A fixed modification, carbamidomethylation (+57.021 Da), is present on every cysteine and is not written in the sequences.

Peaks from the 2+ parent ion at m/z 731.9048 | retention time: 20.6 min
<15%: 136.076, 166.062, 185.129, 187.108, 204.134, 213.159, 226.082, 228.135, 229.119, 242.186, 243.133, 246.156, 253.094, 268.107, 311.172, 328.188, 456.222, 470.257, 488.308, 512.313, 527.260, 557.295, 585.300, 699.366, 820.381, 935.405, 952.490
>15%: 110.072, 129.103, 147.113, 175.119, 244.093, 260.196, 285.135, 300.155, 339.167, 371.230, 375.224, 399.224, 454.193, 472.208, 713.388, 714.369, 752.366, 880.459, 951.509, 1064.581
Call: LADVLAKPQAHDGK
Probability correct: 0.99
Theoretical neutral mass: 1461.7940 Da | Precursor mass error: +0.7 ppm | Cleavages seen: 10 of 13 | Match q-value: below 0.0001 | Source protein: DUF4920 domain-containing protein (MXAN_1455, Q1DCB1) | Residues: 107-120 | Organism: Myxococcus xanthus | Measured neutral mass: 1461.795 Da | Residues the ladder does not order: L1-A2, P8-Q9, H11-D12
What each peak is:
110.072: imm H
129.103: y1-H2O+
147.113: y1+
185.129: b2+
187.108: y2-NH3+
204.134: y2+
300.155: b3+
328.188: internal DVL
371.230: a4+
399.224: b4+
456.222: y4+
512.313: b5+
527.260: y5+
752.366: y7+
880.459: y8+
951.509: y9+
1064.581: y10+

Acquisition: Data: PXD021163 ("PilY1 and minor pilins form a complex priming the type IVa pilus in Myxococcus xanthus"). Derived from Myxococcus xanthus DK 1622. Sample conditions: strain: DK1622 derivative. The enzyme used for digestion was trypsin. Mass spectrometer: Q Exactive.